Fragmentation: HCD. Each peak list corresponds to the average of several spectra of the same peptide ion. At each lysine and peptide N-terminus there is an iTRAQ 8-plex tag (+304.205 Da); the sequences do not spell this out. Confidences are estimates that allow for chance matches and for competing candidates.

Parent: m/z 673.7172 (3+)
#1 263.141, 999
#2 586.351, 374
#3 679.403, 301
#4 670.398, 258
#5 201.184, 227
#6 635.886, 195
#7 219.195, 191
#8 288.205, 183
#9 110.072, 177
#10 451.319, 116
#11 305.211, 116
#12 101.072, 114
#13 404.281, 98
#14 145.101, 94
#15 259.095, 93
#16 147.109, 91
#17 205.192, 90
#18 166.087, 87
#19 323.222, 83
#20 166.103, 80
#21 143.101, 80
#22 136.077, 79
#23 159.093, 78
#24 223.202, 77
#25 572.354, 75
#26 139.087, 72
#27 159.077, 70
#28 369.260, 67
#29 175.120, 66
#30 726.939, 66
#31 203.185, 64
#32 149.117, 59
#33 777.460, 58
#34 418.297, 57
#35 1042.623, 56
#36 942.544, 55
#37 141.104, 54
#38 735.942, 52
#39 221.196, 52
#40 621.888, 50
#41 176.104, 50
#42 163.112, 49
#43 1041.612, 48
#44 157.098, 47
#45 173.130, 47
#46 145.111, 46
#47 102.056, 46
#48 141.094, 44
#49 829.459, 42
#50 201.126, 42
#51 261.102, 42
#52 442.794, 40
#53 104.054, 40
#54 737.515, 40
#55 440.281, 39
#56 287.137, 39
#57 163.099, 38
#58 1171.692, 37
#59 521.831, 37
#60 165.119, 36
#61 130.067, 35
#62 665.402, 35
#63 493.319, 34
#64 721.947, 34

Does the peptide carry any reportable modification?
No.

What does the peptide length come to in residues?
13 residues long.

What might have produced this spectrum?
KFTGEVSLTGQPF, probability 0.99

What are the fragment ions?
101.072 (Imm-Q); 102.056 (Imm-E); 159.077 (TG internal); 166.087 (y1); 173.130 (SL-CO internal); 201.126 (SL internal); 263.141 (y2); 287.137 (TGQ internal); 305.211 (intact tag); 369.260 (b1^2+); 442.794 (b2^2+); 493.319 (b3^2+); 521.831 (b4^2+); 586.351 (b5^2+); 635.886 (b6^2+); 670.398 (b7-H2O^2+); 679.403 (b7^2+); 726.939 (b8-H2O^2+); 735.942 (b8^2+); 737.515 (b1); 777.460 (b9-H2O^2+); 1171.692 (b5)